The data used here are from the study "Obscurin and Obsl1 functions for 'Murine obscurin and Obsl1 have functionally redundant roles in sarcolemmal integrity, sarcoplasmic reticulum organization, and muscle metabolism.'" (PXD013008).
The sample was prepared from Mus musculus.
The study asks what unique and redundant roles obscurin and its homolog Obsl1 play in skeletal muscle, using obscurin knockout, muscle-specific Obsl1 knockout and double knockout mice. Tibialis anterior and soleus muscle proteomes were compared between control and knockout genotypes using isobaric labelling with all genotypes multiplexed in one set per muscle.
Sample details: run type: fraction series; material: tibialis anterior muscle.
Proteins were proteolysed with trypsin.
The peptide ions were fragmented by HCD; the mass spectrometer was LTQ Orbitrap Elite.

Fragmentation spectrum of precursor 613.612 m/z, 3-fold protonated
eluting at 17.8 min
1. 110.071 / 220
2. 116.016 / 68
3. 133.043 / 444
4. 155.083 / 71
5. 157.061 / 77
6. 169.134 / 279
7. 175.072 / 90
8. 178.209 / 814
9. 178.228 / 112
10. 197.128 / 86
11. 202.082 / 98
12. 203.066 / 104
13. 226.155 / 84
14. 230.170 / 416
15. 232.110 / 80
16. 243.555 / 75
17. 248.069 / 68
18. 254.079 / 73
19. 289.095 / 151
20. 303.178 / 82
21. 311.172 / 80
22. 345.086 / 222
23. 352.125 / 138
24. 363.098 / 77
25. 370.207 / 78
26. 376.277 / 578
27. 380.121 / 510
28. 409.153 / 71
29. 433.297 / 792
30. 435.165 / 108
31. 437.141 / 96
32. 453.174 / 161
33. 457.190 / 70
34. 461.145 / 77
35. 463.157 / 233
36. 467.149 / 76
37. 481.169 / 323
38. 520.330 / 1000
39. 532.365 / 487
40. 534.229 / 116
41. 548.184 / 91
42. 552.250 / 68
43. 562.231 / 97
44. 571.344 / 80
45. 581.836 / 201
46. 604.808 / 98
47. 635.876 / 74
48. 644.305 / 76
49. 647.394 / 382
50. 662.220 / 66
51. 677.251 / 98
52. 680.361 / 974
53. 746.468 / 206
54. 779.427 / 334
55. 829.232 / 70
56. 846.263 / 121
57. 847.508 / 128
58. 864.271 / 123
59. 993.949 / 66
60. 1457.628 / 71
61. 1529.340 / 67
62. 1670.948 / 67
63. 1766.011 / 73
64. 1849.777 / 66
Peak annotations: 133.043 imm C(cam), 175.072 a2, 202.082 internal-SGG, 203.066 b2, 230.170 intact tag, 311.172 internal-GGPV, 345.086 b3-18, 363.098 b3, 376.277 y1, 433.297 y2, 461.145 internal-C(cam)QGD, 520.330 y3, 548.184 b5, 680.361 y4, 779.427 y5, 846.263 b9-18, 864.271 b9
Match: DSC(cam)QGDSGGPVVC(cam)SGK(tmt)
P(correct): 0.99
Other possibilities: none close
Mods: carbamidomethylation on C3, carbamidomethylation on C13 and a TMT 6/10/11-plex tag on K16; Chemical formula: C69[13C]4H120N21[15N]O29S2; Explained intensity: 45%; Measured neutral mass: 1837.814 Da; Order not shown by the fragments: D1-S2, Q4-G5, D6-G9, P10-V11